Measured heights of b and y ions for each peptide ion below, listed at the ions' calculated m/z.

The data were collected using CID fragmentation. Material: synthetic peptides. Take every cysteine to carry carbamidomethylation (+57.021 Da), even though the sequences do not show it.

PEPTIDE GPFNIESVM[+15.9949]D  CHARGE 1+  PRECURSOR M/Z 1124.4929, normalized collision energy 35
	416.193  0.030 b_4+
	467.181  0.030 y_4+
	529.277  0.190 b_5+
	596.223  0.090 y_5+
	658.320  0.240 b_6+
	709.307  0.100 y_6+
	745.352  0.120 b_7+
	823.350  0.090 y_7+
	844.420  1.000 b_8+
	970.419  0.020 y_8+
	991.455  0.400 b_9+
	1067.471  0.040 y_9+

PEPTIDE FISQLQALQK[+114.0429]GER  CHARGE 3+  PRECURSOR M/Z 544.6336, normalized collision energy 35
	261.160  0.060 b_2+
	361.183  0.030 y_3+
	366.193  0.010 y_5++
	422.735  0.030 y_6++
	458.254  0.050 y_7++
	522.283  0.020 y_8++
	578.825  0.050 y_9++
	603.321  0.020 y_4+
	642.855  0.010 y_10++
	686.371  1.000 y_11++
	731.379  0.030 y_5+
	742.913  0.040 y_12++
	788.430  0.020 b_7+

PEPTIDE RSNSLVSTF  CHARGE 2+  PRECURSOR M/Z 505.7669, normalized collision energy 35
	166.086  0.150 y_1+
	267.134  0.170 y_2+
	329.188  0.070 b_6++
	354.166  0.460 y_3+
	423.227  0.090 b_8++
	445.215  0.010 b_4+
	453.234  0.090 y_4+
	558.299  0.180 b_5+
	566.318  0.010 y_5+
	657.368  1.000 b_6+
	744.400  0.240 b_7+
	845.448  0.360 b_8+

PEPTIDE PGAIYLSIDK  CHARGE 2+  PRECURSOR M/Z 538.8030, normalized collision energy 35
	155.081  0.115 b_2+
	226.119  0.442 b_3+
	262.140  0.096 y_2+
	339.203  0.212 b_4+
	369.705  0.038 y_6++
	375.224  0.058 y_3+
	426.247  0.019 y_7++
	462.256  0.269 y_4+
	490.277  0.019 y_9++
	502.266  0.231 b_5+
	575.340  0.289 y_5+
	615.350  0.154 b_6+
	702.382  0.038 b_7+
	738.403  1.000 y_6+
	815.466  0.019 b_8+
	851.487  0.289 y_7+
	922.524  0.250 y_8+
	930.493  0.289 b_9+
	979.546  0.385 y_9+

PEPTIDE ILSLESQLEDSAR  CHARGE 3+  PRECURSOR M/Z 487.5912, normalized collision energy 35
	175.119  0.218 y_1+
	227.175  0.218 b_2+
	246.156  0.073 y_2+
	289.132  0.182 y_5++
	314.207  0.091 b_3+
	333.188  0.073 y_3+
	345.674  0.327 y_6++
	409.704  0.218 y_7++
	427.292  0.127 b_4+
	448.215  0.836 y_4+
	453.220  0.345 y_8++
	517.741  0.091 y_9++
	556.334  0.255 b_5+
	574.283  0.146 y_10++
	577.258  0.782 y_5+
	617.799  1.000 y_11++
	643.366  0.091 b_6+
	674.341  0.164 y_12++
	690.342  0.236 y_6+
	771.425  0.618 b_7+
	884.509  0.146 b_8+

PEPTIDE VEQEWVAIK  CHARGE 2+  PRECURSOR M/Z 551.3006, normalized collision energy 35
	229.118  0.310 b_2+
	260.197  0.090 y_2+
	331.234  0.240 y_3+
	357.177  0.100 b_3+
	430.302  0.120 y_4+
	437.245  0.340 y_7++
	486.219  0.100 b_4+
	501.766  0.070 y_8++
	616.382  0.220 y_5+
	672.299  0.070 b_5+
	745.424  0.310 y_6+
	771.367  0.140 b_6+
	842.404  0.130 b_7+
	873.483  1.000 y_7+
	955.488  0.220 b_8+
	1002.525  0.040 y_8+

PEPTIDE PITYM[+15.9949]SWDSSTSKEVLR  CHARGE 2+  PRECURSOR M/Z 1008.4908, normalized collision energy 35
	387.271  0.160 y_3+
	460.264  0.080 y_8++
	475.255  0.080 b_4+
	503.780  0.160 y_9++
	516.314  0.360 y_4+
	561.293  0.080 y_10++
	622.291  0.200 b_5+
	644.409  0.280 y_5+
	654.333  0.080 y_11++
	709.323  0.120 b_6+
	731.441  0.400 y_6+
	750.837  0.080 b_13++
	771.367  0.160 y_13++
	815.359  0.120 b_14++
	832.489  0.320 y_7+
	852.898  0.240 y_14++
	864.893  0.040 b_15++
	895.402  0.520 b_7+
	903.422  1.000 y_15++
	919.521  0.320 y_8+
	921.435  0.160 b_16++
	959.964  0.120 y_16++
	1097.461  0.080 b_9+
	1121.580  0.680 y_10+
	1184.493  0.080 b_10+
	1285.541  0.120 b_11+
	1307.659  0.520 y_11+
	1372.573  0.040 b_12+
	1394.691  0.640 y_12+
	1541.726  0.120 y_13+
	1629.710  0.080 b_14+
	1728.779  0.080 b_15+
	1841.863  0.160 b_16+

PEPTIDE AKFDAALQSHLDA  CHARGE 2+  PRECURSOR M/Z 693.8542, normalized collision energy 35
	200.139  0.030 b_2+
	318.166  0.020 y_3+
	347.208  0.050 b_3+
	427.722  0.020 y_8++
	455.225  0.070 y_4+
	462.235  0.140 b_4+
	463.241  0.030 y_9++
	466.745  0.010 b_9++
	533.272  0.100 b_5+
	535.275  0.230 b_10++
	542.257  0.200 y_5+
	591.817  0.500 b_11++
	594.288  0.020 y_11++
	604.309  0.170 b_6+
	649.330  1.000 b_12++
	658.336  0.170 y_12++
	670.315  0.210 y_6+
	717.393  0.180 b_7+
	783.400  0.190 y_7+
	845.452  0.170 b_8+
	854.437  0.200 y_8+
	925.474  0.230 y_9+
	932.484  0.060 b_9+
	1040.501  0.170 y_10+
	1069.542  0.100 b_10+
	1187.569  0.380 y_11+

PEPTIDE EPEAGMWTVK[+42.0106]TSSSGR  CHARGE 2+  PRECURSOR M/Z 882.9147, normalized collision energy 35
	319.172  0.070 y_3+
	406.204  0.140 y_4+
	427.182  0.010 b_4+
	482.757  0.050 y_9++
	484.204  0.010 b_5+
	493.237  0.320 y_5+
	575.796  0.040 y_10++
	594.284  0.750 y_6+
	615.244  0.050 b_6+
	641.316  0.010 y_11++
	669.827  0.020 y_12++
	680.316  0.010 b_12++
	705.346  0.100 y_13++
	764.390  1.000 y_7+
	767.348  0.030 b_14++
	769.867  0.040 y_14++
	795.859  0.020 b_15++
	801.324  0.100 b_7+
	818.393  0.140 y_15++
	863.458  0.460 y_8+
	902.371  0.020 b_8+
	964.506  0.780 y_9+
	1001.440  0.080 b_9+
	1150.585  0.820 y_10+
	1171.545  0.090 b_10+
	1272.593  0.020 b_11+
	1281.626  0.090 y_11+
	1338.647  0.220 y_12+
	1359.625  0.020 b_12+
	1409.684  0.030 y_13+
	1446.657  0.020 b_13+
	1538.727  0.010 y_14+